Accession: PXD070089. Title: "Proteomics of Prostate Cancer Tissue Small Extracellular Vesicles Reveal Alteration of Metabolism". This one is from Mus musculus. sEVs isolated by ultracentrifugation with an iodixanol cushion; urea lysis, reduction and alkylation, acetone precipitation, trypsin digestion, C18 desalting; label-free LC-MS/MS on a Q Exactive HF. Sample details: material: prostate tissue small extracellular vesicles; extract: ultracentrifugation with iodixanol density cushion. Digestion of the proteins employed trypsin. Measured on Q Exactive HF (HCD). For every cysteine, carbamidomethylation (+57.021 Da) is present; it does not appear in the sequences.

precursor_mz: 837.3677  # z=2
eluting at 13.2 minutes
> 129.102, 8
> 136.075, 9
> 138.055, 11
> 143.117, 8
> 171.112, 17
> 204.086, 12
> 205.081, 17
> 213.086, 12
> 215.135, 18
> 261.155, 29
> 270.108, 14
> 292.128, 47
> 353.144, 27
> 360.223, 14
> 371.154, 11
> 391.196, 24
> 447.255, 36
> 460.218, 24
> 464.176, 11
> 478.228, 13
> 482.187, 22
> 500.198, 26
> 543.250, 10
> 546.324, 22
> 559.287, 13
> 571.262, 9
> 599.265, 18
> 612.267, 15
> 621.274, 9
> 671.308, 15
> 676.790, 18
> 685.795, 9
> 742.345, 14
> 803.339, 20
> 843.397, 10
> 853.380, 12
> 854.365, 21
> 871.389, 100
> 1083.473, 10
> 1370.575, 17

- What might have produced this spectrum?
  QREEQAEPDGTEVAD 0.99

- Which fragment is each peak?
  y2 = 205.08, int(PDG) = 270.11, int(PDGT) = 371.15, int(PDGTE) = 500.20, b4 = 543.25, int(PDGTEV) = 599.27, b11-H2O++ = 612.27, b11++ = 621.27, b5 = 671.31, b12-H2O++ = 676.79, b12++ = 685.80, b6 = 742.35, y8 = 803.34, a7 = 843.40, b7-H2O = 853.38, b7-NH3 = 854.37, b7 = 871.39, b9 = 1083.47, b12 = 1370.58

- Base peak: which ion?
  For m/z 871.389, the assignment is b7: the first 7 residues (QREEQAE), charge 1+.

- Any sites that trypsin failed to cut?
  The number of missed sites is 1: after R2.